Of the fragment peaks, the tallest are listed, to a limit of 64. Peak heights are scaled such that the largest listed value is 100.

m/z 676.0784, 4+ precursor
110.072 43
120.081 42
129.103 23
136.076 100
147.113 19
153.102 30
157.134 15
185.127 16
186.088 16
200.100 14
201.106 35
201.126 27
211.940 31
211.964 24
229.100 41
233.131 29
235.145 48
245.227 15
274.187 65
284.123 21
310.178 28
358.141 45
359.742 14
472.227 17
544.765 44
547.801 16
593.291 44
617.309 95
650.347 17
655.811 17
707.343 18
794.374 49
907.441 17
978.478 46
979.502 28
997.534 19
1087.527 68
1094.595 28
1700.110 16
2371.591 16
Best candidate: HKPWADDFLAENADIAISNPADYK 90%
Mods: none | Molecular formula: C122H177N31O39 | Calculated monoisotopic mass: 2700.2820 Da | Intensity explained: 36% | Bond coverage: 8 of 23 | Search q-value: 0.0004 | Protein match: tRNA (guanine-N(7)-)-methyltransferase (trmB, O34522) | Residues: 5-28 | Species: Bacillus subtilis | Measured neutral mass: 2700.284 Da | Residues whose order the peaks leave open: H1-E11, N12-I15, P20-D22
Marked peaks:
110.072 43 imm H
120.081 42 imm F
129.103 23 y1-H2O
136.076 100 imm Y
147.113 19 y1
153.102 30 none
157.134 15 none
185.127 16 none
186.088 16 none
200.100 14 none
201.106 35 none
201.126 27 none
211.940 31 none
211.964 24 none
229.100 41 none
233.131 29 none
235.145 48 none
245.227 15 none
274.187 65 none
284.123 21 internal PAD
310.178 28 y2
358.141 45 none
359.742 14 none
472.227 17 none
544.765 44 none
547.801 16 none
593.291 44 y5
617.309 95 none
650.347 17 none
655.811 17 b11++
707.343 18 y6
794.374 49 y7
907.441 17 y8
978.478 46 y9
979.502 28 none
997.534 19 none
1087.527 68 none
1094.595 28 none
1700.110 16 none
2371.591 16 none

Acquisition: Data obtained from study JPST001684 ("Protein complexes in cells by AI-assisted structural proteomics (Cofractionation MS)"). Biological source: Bacillus subtilis subsp. subtilis str. 168. The sample: strain: 168. Protein digestion was performed with trypsin. Source instrument: Q Exactive.